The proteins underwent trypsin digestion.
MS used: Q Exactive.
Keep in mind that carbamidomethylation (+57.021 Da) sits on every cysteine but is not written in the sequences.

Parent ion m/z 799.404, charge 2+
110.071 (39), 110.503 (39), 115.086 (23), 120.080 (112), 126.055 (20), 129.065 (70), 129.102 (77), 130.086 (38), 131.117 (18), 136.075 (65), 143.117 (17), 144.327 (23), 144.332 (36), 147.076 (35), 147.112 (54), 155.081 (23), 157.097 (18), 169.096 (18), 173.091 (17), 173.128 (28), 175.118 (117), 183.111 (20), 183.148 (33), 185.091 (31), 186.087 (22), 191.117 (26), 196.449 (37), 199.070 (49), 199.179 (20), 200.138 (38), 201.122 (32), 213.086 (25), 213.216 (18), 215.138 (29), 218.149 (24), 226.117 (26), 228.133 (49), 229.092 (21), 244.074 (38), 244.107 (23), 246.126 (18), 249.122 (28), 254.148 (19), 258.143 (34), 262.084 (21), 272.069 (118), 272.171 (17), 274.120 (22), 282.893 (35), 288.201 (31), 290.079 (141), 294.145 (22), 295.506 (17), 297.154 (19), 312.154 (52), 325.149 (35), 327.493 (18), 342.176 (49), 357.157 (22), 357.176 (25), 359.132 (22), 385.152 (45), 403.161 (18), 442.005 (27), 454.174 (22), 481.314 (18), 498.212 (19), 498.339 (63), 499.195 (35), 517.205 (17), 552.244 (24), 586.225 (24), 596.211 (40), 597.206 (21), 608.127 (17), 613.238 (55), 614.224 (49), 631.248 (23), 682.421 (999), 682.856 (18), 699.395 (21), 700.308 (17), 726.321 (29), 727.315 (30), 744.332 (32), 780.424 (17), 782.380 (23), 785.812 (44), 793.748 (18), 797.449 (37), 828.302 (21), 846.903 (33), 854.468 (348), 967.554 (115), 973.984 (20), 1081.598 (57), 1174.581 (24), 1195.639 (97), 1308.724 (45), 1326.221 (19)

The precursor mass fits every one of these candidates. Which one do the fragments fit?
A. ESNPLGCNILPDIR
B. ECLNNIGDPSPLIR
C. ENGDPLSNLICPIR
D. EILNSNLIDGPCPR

B; ECLNNIGDPSPLIR. Match counts for b and y ions: 2 for A, 15 for B, 2 for C and 2 for D.

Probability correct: 99%
Fragment annotation:
y(6): 682.421
y(8): 854.468
b(2): 290.079
b(2)-H2O: 272.069
y(1): 175.118
y(9): 967.554
y(11): 1195.639
y(4): 498.339
y(10): 1081.598
b(5)-H2O: 613.238
internal-LNN: 342.176
internal-LN: 228.133
b(5)-NH3: 614.224
y(12): 1308.724
b(3)-H2O: 385.152
internal-LN-CO: 200.138
y(7): 797.449
b(4)-H2O: 499.195
b(6): 744.332
y(2): 288.201
internal-PS: 185.091
b(6)-H2O: 726.321
internal-DP: 213.086
b(5): 631.248
internal-CL: 274.120
a(2): 262.084
internal-NN: 229.092
y(4)-NH3: 481.314
internal-PS-CO: 157.097
internal-CL-CO: 246.126
b(3): 403.161
y(7)-NH3: 780.424
b(4): 517.205